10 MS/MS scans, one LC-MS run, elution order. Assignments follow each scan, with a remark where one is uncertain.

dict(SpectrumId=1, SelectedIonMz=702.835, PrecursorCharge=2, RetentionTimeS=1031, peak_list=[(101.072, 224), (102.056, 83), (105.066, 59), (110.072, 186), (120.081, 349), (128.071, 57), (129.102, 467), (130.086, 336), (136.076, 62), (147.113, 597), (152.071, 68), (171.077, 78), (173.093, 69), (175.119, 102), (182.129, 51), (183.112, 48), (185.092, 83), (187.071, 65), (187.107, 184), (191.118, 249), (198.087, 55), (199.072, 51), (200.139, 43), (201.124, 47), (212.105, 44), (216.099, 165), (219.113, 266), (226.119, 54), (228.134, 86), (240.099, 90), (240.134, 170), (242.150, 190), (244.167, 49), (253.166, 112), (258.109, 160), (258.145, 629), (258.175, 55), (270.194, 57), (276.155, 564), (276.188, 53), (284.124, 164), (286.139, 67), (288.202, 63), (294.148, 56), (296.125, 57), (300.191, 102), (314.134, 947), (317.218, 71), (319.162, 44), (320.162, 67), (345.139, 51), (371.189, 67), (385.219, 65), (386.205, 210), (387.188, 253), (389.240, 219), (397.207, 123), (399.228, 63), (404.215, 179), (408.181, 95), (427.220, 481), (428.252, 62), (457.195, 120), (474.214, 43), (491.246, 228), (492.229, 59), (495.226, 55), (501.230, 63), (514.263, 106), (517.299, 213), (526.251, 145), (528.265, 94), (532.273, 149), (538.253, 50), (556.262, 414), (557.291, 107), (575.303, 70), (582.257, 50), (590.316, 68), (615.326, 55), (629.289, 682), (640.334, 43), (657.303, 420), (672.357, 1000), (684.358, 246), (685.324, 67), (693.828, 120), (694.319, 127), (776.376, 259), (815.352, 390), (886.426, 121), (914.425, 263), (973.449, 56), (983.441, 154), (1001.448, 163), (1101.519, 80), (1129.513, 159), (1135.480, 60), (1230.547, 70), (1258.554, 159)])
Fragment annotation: y1 +K (147.113), y2 +E (276.155), y3 +Q (404.215), y4 +S (491.246), y5 +V (590.316), y7 +GE (776.376), y10 +DEN[Deamidated] (1135.480), b2 +IR (270.194), b3 +D (385.219), b4 +E (514.263), b5 +N[Deamidated] (629.289), b7 +GE (815.352), b7(2+) (408.181), b8 +V (914.425), b9 +S (1001.448), b9(2+) (501.230), b10 +Q (1129.513), b11 +E (1258.554), y1-H2O (129.102), y1-NH3 (130.086), y2-H2O (258.145), y3-H2O (386.205), y3-NH3 (387.188), y4-NH3 (474.214), b2-NH3 (253.166), b9-H2O (983.441), b9-H2O(2+) (492.229), b10-H2O(2+) (556.262), a8 (886.426), a10 (1101.519), precursor-H2O(2+) (693.828), precursor-NH3(2+) (694.319), internal-GEV (286.139), internal-SQE (345.139), immonium Q (101.072), immonium E (102.056)
Candidate peptides:
* IRDEN[Deamidated]GEVSQEK (99%)
Formula: C56H93N17O25
Share of listed intensity explained: 46%
Backbone bonds with an ion: 9 of 11
Protein's organism: Caenorhabditis elegans

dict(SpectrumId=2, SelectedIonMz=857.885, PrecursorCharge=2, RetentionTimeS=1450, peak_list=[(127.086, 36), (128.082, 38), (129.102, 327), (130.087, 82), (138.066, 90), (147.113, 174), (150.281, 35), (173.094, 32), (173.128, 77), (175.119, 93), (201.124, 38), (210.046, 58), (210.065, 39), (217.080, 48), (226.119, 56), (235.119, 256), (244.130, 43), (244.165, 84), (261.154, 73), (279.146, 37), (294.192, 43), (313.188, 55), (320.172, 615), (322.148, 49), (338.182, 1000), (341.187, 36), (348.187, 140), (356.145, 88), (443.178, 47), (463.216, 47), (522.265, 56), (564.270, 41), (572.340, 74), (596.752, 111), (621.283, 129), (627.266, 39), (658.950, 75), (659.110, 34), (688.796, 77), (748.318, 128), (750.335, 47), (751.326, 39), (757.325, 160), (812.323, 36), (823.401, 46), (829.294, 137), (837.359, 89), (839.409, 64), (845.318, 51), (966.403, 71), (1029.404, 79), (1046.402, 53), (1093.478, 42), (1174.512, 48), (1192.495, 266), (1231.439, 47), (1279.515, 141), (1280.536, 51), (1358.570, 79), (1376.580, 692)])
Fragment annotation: y1 +K (147.113), y2 +N (261.154), y3 +S (348.187), y4 +D (463.216), y6 +GT (621.283), y7 +E (750.335), y8 +S (837.359), y9 +E (966.403), y11 +PE (1192.495), y11(2+) (596.752), y12 +S (1279.515), y13 +P (1376.580), y13(2+) (688.796), y14(2+) +H (757.325), b2 +SL (201.124), b3 +H (338.182), b5 +PS (522.265), b10 (1093.478), y1-H2O (129.102), y1-NH3 (130.087), y2-NH3 (244.130), y13-H2O (1358.570), y14-H2O(2+) (748.318), b3-H2O (320.172), a2 (173.128), internal-ES (217.080), internal-HP (235.119), internal-HPS (322.148), internal-PEE (356.145), internal-SPEE (443.178), internal-PSPEES (627.266)
Candidate peptides:
* SLHPSPEESEGTDSNK as its M+1 isotope (99%)
Formula: C69H108N20O31
Share of listed intensity explained: 77%
Backbone bonds with an ion: 12 of 15
Protein's organism: Caenorhabditis elegans

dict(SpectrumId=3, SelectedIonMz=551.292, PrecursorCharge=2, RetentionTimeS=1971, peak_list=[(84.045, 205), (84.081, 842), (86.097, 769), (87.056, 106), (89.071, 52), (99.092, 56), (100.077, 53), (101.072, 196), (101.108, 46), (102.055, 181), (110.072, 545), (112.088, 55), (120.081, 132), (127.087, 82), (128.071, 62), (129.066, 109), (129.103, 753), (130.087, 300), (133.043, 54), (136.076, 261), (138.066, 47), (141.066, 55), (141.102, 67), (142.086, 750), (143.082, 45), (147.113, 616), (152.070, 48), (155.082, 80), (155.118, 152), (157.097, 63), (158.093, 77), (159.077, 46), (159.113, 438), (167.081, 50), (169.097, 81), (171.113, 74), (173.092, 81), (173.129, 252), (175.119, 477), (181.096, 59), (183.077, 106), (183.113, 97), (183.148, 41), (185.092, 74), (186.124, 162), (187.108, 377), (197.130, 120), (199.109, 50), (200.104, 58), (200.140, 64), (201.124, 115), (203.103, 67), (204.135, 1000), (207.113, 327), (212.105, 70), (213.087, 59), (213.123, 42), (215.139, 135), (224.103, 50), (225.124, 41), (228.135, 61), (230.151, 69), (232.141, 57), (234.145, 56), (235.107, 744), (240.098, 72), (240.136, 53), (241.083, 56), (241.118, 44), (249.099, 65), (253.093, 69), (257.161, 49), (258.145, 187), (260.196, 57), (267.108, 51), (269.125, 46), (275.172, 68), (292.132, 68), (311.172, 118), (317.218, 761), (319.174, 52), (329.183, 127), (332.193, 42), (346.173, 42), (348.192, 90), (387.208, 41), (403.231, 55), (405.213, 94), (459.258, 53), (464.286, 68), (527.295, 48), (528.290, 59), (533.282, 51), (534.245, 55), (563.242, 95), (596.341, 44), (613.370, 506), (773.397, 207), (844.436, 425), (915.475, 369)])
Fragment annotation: y1 +R (175.119), y3 +VE (403.231), y5 +PI (613.370), y6 +C[Carbamidomethyl] (773.397), y7 +A (844.436), y8 +A (915.475), b2 +K[Carboxymethyl]A (258.145), b3 +A (329.183), y1-NH3 (158.093), y5-NH3 (596.341), b2-H2O (240.136), b2-NH3 (241.118), b3-H2O (311.172), a1 (159.113), a2 (230.151), immonium E-H2O (84.045), immonium L/I (86.097), immonium E (102.055), immonium R-NH3 (112.088), immonium C(cam) (133.043)
Candidate peptides:
* K[Carboxymethyl]AAC[Carbamidomethyl]PIVER (75%)
* other (25%)

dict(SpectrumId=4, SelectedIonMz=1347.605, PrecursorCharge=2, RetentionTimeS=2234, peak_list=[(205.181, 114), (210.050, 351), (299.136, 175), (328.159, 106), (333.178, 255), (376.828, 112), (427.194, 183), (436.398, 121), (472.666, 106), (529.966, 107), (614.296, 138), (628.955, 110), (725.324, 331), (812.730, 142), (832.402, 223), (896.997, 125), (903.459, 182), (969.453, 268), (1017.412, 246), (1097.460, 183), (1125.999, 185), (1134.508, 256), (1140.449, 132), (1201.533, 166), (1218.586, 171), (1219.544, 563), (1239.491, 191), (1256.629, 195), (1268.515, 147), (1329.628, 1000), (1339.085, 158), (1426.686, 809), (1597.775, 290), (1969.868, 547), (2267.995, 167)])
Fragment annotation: y3 +GEK (333.178), y9 (832.402), y10 +A (903.459), y14 (1256.629), y16 +P[Oxidation]G (1426.686), y18 +GN (1597.775), y22 (1969.868), y25 +P[Oxidation]GQ (2267.995), y25(2+) (1134.508), b4 (299.136), b5 +Q (427.194), b8 +P[Oxidation]GQ (725.324), b12 (1097.460), b14 +GN (1268.515), y25-NH3(2+) (1125.999), precursor-NH3(2+) (1339.085)
Candidate peptides:
* GPSGQP[Oxidation]GQP[Oxidation]GSDGNP[Oxidation]GPAGQAGQAGSVGEK (40%)
* other (60%)

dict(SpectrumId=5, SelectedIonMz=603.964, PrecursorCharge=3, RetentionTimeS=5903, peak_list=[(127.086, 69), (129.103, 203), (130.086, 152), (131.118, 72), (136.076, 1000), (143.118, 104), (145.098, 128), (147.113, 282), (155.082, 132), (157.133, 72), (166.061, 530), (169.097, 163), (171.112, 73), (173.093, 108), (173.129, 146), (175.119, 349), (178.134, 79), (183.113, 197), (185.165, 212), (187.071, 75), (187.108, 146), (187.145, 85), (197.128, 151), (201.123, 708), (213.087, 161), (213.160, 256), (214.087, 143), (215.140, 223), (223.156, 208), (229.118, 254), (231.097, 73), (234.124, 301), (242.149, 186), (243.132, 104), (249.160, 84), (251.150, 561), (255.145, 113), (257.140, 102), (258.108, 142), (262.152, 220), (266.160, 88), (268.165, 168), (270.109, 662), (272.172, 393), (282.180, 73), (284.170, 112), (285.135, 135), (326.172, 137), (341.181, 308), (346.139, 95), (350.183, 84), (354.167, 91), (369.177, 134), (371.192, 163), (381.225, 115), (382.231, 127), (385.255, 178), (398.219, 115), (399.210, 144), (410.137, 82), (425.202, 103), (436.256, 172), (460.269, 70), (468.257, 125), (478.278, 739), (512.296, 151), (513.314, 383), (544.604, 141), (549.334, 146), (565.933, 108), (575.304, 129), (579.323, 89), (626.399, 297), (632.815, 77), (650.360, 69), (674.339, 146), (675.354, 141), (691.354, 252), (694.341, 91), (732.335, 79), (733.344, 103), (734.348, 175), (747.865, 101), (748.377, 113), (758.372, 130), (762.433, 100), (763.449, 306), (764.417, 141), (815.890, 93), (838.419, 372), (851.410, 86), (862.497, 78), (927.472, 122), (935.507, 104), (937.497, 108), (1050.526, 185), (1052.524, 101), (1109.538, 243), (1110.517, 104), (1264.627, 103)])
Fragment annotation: y1 +R (175.119), y2 +P (272.172), y3 +I (385.255), y4 +Q (513.314), y5 +L (626.399), y6(2+) +H (382.231), y8 +GD (935.507), y8(2+) (468.257), y9 +D (1050.526), y10(2+) +V (575.304), y11 +D (1264.627), y11(2+) (632.815), y14(3+) +HFM[Oxidation] (565.933), b2 +IH (251.150), b3 +F (398.219), y2-NH3 (255.145), a2 (223.156), internal-FM[Oxidation]D (410.137)
Candidate peptides:
* IHFM[Oxidation]DVDGDHLQIPR as its M+1 isotope (99%)
Formula: C79H121N23O24S
Share of listed intensity explained: 20%
Backbone bonds with an ion: 13 of 14
Protein's organism: Caenorhabditis elegans

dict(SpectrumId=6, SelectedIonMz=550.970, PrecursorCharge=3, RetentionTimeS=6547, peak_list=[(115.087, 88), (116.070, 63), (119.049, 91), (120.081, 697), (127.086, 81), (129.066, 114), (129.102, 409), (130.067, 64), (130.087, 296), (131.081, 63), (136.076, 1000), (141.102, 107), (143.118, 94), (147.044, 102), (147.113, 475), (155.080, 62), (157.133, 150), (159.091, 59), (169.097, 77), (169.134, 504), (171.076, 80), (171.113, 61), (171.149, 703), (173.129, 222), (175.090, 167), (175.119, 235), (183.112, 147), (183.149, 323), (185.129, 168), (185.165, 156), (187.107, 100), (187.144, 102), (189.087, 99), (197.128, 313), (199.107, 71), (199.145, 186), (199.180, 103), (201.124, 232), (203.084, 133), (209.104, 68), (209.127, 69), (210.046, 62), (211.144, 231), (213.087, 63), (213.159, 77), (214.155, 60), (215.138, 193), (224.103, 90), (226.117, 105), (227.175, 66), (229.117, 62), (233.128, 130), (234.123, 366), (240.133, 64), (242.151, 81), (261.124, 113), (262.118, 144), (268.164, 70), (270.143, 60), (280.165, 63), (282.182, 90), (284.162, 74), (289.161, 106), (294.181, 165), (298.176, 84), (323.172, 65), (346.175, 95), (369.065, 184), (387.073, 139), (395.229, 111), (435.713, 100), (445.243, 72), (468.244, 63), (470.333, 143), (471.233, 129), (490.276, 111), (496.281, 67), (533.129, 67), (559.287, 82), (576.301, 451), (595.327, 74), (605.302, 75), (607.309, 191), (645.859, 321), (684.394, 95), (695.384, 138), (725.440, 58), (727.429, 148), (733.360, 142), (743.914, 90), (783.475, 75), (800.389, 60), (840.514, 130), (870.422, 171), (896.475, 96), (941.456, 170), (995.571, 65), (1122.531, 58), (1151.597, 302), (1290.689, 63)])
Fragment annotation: y1 +K (147.113), y2 +F (294.181), y3 +T (395.229), y5 +PD (607.309), y10(2+) (595.327), y11 +T (1290.689), y11(2+) (645.859), y12(2+) +V (695.384), y13(2+) +P (743.914), y13(3+) (496.281), b2 +YP (261.124), y1-H2O (129.102), y1-NH3 (130.087), a2 (233.128), internal-PVT-H2O (280.165), internal-PVT (298.176), immonium F (120.081), immonium Y (136.076)
Candidate peptides:
* YPVTVLVRDPDTFK as its M+1 isotope (99%)
Formula: C77H120N18O22
Share of listed intensity explained: 29%
Backbone bonds with an ion: 8 of 13
Protein's organism: Caenorhabditis elegans

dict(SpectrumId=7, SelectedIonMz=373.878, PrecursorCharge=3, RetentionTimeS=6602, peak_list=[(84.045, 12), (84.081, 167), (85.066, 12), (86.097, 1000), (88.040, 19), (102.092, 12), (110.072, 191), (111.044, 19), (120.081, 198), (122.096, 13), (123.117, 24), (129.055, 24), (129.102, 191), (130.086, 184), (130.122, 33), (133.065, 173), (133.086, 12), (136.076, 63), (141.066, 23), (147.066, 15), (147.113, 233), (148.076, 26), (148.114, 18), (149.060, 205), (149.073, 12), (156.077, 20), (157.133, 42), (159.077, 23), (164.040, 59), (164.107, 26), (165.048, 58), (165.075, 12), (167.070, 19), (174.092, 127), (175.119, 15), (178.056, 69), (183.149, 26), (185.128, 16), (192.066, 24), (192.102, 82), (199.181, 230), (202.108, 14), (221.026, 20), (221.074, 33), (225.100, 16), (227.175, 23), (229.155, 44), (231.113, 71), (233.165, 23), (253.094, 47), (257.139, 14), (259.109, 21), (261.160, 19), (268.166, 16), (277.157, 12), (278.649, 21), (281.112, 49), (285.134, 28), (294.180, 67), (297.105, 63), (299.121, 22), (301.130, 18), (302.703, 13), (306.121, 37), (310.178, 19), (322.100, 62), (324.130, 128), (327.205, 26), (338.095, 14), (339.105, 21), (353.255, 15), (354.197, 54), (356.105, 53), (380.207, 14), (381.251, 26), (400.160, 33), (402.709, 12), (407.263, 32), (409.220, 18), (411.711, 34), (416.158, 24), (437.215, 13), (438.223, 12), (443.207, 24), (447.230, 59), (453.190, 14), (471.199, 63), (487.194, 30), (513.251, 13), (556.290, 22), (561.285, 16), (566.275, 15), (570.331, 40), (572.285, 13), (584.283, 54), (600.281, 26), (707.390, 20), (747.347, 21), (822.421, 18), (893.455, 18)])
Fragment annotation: y1 +K (147.113), y2 +F (294.180), y3 +L (407.263), y5 +H[Oxidation]F (707.390), y5(2+) (354.197), y6 +D (822.421), y6(2+) (411.711), y7 +A (893.455), y7(2+) (447.230), b2 +LI (227.175), y1-H2O (129.102), y1-NH3 (130.086), y2-NH3 (277.157), y6-H2O(2+) (402.709), y7-H2O(2+) (438.223), a2 (199.181), internal-IA-CO (157.133), internal-IA (185.128), internal-FL-CO (233.165), internal-FL (261.160), internal-H[Oxidation]F (301.130), internal-DH[Oxidation]F (416.158), internal-ADH[Oxidation]F (487.194), internal-H[Oxidation]FLF (561.285), immonium K-NH3 (84.081), immonium L/I (86.097), immonium D (88.040), immonium H (110.072), immonium F (120.081), y1 13C (148.114)
Candidate peptides:
* LIADH[Oxidation]FLFK (50%)
* other (50%)

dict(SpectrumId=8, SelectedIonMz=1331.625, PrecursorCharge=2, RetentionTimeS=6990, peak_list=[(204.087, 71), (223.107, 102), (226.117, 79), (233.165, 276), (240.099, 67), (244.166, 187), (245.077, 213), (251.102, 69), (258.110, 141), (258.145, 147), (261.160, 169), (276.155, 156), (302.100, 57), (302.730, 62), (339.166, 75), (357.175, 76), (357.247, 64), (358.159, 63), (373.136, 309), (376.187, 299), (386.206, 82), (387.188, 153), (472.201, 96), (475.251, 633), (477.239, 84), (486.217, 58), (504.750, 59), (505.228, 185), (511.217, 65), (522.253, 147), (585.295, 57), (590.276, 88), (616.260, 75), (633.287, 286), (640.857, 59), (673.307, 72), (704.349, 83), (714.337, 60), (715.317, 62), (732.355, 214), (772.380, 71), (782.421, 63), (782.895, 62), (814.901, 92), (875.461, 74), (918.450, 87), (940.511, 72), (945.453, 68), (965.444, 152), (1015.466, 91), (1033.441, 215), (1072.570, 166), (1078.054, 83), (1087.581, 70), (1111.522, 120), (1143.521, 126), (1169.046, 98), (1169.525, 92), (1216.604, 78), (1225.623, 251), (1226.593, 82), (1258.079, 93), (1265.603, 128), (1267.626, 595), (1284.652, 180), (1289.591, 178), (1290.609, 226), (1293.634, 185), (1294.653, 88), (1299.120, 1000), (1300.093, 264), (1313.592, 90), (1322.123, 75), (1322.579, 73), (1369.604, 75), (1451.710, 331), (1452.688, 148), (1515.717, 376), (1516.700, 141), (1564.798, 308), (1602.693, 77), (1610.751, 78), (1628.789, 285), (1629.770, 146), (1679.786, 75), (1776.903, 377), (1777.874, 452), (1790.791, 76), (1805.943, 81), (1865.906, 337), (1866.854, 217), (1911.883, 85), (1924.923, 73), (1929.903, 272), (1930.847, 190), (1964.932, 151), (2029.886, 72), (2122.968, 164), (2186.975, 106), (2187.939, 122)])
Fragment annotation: y2 +EK (276.155), y4 +AQ (475.251), y5 +D (590.276), y13 (1515.717), y14 +L (1628.789), y14(2+) (814.901), y17 +GED (1929.903), y17(2+) (965.444), y20(2+) +EQV (1143.521), b2 +FL (261.160), b3 +D (376.187), b4 +E (505.228), b5 +Q (633.287), b6 +V (732.355), b9 +GED (1033.441), b17 (1924.923), b19 +M[Oxidation]D (2186.975), b22(2+) +AQE (1258.079), y2-H2O (258.145), y3-H2O (386.206), y3-NH3 (387.188), y11-CH4SO (1225.623), y13-CH4SO (1451.710), y14-CH4SO (1564.798), y14-CH4SO(2+) (782.895), y17-H2O (1911.883), b5-NH3 (616.260), b6-H2O (714.337), b6-NH3 (715.317), b16-H2O (1777.874), a2 (233.165), precursor-CH4SO(2+) (1299.120), precursor-H2O(2+) (1322.123), internal-GED (302.100), internal-EQV-H2O (339.166), internal-EQV (357.175), internal-LDE (358.159), internal-DEQ (373.136), internal-DEQV (472.201), internal-LDEQ (486.217)
Candidate peptides:
* FLDEQVGEDLPEPVRAEM[Oxidation]DAQEK as its M+1 isotope (98%)
Formula: C113H177N29O43S
Share of listed intensity explained: 51%
Backbone bonds with an ion: 12 of 22
Protein's organism: Caenorhabditis elegans

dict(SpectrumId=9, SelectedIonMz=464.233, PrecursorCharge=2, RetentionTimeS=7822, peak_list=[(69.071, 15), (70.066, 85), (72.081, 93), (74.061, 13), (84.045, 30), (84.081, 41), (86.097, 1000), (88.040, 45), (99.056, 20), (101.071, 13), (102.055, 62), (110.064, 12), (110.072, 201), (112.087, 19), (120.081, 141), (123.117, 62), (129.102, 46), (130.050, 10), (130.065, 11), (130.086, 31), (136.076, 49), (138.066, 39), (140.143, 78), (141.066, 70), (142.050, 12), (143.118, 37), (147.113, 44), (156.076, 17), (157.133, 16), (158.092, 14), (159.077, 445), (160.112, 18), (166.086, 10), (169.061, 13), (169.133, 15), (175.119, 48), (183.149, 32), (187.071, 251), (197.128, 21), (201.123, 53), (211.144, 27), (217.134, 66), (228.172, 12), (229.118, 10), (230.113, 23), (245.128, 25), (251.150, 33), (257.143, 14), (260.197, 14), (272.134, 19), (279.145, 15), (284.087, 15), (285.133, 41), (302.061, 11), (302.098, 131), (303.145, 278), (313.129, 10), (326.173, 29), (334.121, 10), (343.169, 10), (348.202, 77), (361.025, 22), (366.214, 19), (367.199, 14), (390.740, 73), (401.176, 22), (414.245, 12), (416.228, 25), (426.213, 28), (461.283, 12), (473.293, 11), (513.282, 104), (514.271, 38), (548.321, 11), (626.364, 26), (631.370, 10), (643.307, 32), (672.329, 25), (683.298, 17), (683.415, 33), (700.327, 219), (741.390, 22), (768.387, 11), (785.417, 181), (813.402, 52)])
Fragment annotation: y1 +F (166.086), y2 +H (303.145), y3 +L (416.228), y4 +P (513.282), y4(2+) (257.143), y5 +L (626.364), y6 +D (741.390), b2 +DA (187.071), b3 +D (302.098), y2-H2O (285.133), b2-H2O (169.061), b3-H2O (284.087), a1 (88.040), a2 (159.077), internal-LP-CO (183.149), internal-DL-CO (201.123), internal-LP (211.144), internal-DL (229.118), internal-LH (251.150), internal-DLP (326.173), internal-PLH (348.202), internal-LPLH (461.283), immonium P (70.066), immonium L/I (86.097), immonium H (110.072), immonium F (120.081)
Candidate peptides:
* DADLPLHF (99%)
Formula: C43H62N10O13
Share of listed intensity explained: 61%
Backbone bonds with an ion: 6 of 7
Protein's organism: Caenorhabditis elegans
Peptide ends: one end was not made by the enzyme

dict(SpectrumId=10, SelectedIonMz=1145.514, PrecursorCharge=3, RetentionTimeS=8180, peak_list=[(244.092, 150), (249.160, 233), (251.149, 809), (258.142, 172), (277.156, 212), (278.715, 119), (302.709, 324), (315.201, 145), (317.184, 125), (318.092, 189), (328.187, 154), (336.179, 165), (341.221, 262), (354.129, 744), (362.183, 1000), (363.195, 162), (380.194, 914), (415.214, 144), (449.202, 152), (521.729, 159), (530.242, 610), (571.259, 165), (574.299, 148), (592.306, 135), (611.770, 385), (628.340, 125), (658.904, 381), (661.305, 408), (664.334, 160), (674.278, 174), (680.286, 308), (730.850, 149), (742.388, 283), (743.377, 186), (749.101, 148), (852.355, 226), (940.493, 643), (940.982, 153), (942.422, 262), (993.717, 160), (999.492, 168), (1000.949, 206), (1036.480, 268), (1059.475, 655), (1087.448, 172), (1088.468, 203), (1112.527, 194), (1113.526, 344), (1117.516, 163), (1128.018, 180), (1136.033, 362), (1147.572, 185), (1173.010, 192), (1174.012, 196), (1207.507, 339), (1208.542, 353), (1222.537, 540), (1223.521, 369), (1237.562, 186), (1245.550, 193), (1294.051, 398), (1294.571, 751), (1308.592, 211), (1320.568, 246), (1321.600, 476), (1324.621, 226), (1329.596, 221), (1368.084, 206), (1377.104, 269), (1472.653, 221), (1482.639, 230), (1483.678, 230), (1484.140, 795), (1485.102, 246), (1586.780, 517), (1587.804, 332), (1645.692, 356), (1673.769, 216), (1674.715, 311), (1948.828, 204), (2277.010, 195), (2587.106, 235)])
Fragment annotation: y3 +YGD (354.129), y18 (1948.828), b2 +HL (251.149), b3 +E (380.194), b5 +PP (574.299), b6(2+) +P (336.179), b7 +A (742.388), b8(2+) +S (415.214), b10 +DD (1059.475), b10(2+) (530.242), b11 +Y (1222.537), b11(2+) (611.770), b12 +V (1321.600), b12(2+) (661.305), y4-H2O (449.202), b3-H2O (362.183), b25-NH3(2+) (1368.084), internal-SDD (318.092), internal-IVD (328.187)
Candidate peptides:
* HLEPPPASDDYVYSSTGDEYRGDSIVDLYGD as its M+2 isotope (90%)
Formula: C150H214N36O57
Share of listed intensity explained: 34%
Backbone bonds with an ion: 11 of 30
Protein's organism: Caenorhabditis elegans

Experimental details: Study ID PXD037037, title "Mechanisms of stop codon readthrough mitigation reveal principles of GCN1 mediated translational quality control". The study's record names Caenorhabditis elegans and Homo sapiens. The protein sample was treated with trypsin for digestion. Instrument = Q Exactive HF; fragmentation = HCD.